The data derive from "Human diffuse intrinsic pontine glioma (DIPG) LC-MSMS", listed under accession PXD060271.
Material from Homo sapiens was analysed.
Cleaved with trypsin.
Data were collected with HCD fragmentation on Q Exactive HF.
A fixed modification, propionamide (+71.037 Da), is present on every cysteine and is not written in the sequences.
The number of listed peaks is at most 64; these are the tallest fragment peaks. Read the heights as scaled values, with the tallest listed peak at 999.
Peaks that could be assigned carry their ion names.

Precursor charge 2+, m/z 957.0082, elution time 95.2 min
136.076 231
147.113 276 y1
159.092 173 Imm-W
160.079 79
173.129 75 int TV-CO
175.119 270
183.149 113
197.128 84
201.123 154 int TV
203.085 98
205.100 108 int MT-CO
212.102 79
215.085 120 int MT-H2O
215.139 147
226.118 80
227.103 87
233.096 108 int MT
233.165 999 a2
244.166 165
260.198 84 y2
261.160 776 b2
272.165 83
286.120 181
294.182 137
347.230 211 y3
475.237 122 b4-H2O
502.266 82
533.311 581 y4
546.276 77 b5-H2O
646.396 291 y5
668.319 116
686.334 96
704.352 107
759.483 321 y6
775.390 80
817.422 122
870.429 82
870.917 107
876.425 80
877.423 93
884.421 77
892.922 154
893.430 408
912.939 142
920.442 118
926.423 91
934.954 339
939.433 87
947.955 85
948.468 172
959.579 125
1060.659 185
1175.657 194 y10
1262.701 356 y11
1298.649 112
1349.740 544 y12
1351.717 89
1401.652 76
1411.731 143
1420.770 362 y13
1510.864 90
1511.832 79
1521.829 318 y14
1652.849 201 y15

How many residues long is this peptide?
A total of 17 residues.

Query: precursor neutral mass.
1912.002 Da, i.e. (m/z − 1.00728) × 2.

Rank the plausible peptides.
FIMTASSDTTVLIWSLK
Confidence: almost certain

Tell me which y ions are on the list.
y1, y2, y3, y4, y5, y6, y10, y11, y12, y13, y14 and y15.

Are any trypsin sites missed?
No missed cleavages.